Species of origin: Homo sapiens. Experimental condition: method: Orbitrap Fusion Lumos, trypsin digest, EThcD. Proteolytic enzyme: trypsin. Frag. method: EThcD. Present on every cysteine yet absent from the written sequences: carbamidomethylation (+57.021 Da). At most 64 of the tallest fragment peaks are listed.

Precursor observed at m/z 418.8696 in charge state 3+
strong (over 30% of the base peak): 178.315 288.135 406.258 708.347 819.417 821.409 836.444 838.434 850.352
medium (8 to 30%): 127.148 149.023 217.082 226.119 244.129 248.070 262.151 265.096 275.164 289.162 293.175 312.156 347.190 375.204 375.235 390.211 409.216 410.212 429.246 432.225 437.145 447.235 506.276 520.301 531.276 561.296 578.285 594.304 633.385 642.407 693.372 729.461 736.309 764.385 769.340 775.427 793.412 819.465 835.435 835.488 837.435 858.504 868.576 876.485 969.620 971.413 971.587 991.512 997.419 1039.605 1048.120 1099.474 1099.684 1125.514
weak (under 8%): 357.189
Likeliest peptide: SCDGWLNFKK (confidence 0.99)
Modified residues: only the fixed ones
Molecular formula: C56H83N15O16S
Calculated mass: 1253.5863 Da
Matched intensity: 25%
Bonds covered: 8 of 9
Observed mass: 1253.587 Da
Order not fixed by the main ion series: S1-C2
Fragment ions: y6 = 835.488 | z3 = 406.258 | z4 = 520.301 | z5 = 633.385 | z6 = 819.465 | z7 = 876.485 | z8 = 991.512 | b2 = 248.070 | c2 = 265.096 | c4 = 437.145 | c6 = 736.309 | c7 = 850.352 | c8 = 997.419 | c9 = 1125.514 | int(LNF) = 375.204 | int(NFK) = 390.211